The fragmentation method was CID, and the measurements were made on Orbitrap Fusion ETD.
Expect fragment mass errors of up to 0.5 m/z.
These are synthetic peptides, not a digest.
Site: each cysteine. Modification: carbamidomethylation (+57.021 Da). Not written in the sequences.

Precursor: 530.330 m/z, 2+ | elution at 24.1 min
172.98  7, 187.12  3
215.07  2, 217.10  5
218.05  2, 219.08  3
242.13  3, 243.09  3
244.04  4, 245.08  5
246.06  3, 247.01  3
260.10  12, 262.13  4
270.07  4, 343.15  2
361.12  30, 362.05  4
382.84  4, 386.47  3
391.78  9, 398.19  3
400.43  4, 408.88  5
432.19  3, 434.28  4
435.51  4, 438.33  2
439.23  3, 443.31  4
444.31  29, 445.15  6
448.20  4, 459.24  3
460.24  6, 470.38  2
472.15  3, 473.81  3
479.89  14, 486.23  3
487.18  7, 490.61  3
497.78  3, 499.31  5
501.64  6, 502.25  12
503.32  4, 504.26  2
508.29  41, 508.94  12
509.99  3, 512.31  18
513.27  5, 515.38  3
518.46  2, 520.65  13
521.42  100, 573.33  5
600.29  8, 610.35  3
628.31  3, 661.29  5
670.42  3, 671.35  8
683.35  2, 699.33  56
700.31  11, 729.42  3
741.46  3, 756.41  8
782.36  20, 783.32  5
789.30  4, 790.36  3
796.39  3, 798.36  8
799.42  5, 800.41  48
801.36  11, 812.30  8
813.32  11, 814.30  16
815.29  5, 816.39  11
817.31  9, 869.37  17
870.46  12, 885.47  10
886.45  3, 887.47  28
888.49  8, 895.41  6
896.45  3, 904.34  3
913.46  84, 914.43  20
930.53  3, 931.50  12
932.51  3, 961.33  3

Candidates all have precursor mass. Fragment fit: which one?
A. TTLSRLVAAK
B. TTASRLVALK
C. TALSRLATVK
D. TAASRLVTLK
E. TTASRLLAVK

D
A count of matched b and y ions gives 5 for A, 8 for B, 7 for C, 18 for D and 6 for E.

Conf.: near certain
Peak annotations: {"y2 +LK": 260.10, "y3 +T": 361.12, "y4 +V": 460.24, "y5 +L": 573.33, "y6 +R": 729.42, "y7 +S": 816.39, "y8 +A": 887.47, "y8++": 444.31, "y9++ +A": 479.89, "b2 +TA": 172.98, "b3 +A": 244.04, "b5 +SR": 487.18, "b6 +L": 600.29, "b7 +V": 699.33, "b8 +T": 800.41, "b9 +L": 913.46, "y2-H2O": 242.13, "y3-H2O": 343.15, "y7-H2O": 798.36, "y8-H2O": 869.37, "b8-H2O": 782.36, "b9-H2O": 895.41, "a7": 671.35, "a9": 885.47, "parent-H2O++": 521.42, "y3 M+1": 362.05, "b7 M+1": 700.31, "b8 M+1": 801.36, "y8 M+1": 888.49, "b9 M+1": 914.43}